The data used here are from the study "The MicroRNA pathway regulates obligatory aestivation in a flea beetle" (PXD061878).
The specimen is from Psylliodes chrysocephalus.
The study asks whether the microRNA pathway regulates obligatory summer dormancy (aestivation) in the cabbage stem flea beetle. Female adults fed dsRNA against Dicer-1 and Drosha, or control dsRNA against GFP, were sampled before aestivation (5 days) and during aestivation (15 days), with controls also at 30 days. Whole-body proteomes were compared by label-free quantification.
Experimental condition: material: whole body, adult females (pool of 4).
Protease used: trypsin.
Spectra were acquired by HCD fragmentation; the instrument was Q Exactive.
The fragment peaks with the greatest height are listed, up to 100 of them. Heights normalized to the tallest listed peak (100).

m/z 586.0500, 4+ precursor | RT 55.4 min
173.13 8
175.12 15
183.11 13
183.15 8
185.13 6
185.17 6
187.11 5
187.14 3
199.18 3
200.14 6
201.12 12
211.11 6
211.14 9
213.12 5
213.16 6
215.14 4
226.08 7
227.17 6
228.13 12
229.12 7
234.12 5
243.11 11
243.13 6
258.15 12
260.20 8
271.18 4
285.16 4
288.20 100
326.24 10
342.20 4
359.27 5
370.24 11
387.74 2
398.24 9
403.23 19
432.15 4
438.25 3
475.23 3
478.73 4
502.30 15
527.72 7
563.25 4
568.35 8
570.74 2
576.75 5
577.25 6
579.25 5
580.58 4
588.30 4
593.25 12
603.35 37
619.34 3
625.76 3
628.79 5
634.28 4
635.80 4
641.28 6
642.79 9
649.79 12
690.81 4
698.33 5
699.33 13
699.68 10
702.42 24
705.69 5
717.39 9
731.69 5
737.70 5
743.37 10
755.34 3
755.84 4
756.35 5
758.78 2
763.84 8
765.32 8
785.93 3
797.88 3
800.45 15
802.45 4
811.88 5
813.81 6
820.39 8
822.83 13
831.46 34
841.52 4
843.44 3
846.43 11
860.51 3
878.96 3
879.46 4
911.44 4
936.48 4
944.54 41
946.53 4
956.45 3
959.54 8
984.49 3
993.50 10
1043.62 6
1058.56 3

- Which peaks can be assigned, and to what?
  173.13 = int VT-CO, 175.12 = y1, 183.11 = int VT-H2O, 185.17 = int VL-CO, 200.14 = a2, 201.12 = int VT, 211.11 = b2-NH3, 213.16 = int VL, 215.14 = int LE-CO, 228.13 = b2, 229.12 = int EV, 243.11 = int NQ, 243.13 = int LE, 271.18 = y2-NH3, 288.20 = y2, 342.20 = int VLE, 403.23 = y3, 502.30 = y4, 603.35 = y5, 641.28 = b11-NH3^2+, 649.79 = b11^2+, 690.81 = b12-NH3^2+, 699.33 = b12^2+, 702.42 = y6, 743.37 = y19^3+, 785.93 = y13^2+, 811.88 = b14-NH3^2+, 820.39 = b14^2+, 831.46 = y7, 843.44 = y14^2+, 878.96 = y15^2+, 879.46 = y15^2+ M+1, 911.44 = b16-H2O^2+, 936.48 = y16^2+, 944.54 = y8, 984.49 = y17-H2O^2+, 993.50 = y17^2+, 1043.62 = y9

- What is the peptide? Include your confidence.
  * INQNDADKFN(deam)HVLEVTVDLR - 0.95

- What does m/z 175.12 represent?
  The peak at m/z 175.12 comes from y1, that is, the last residue (R), charge 1+.

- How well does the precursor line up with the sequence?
  Taking 586.0500 as the calculated m/z, the error equals 0.0 ppm.

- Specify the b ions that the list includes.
  b2, b11, b12 and b14.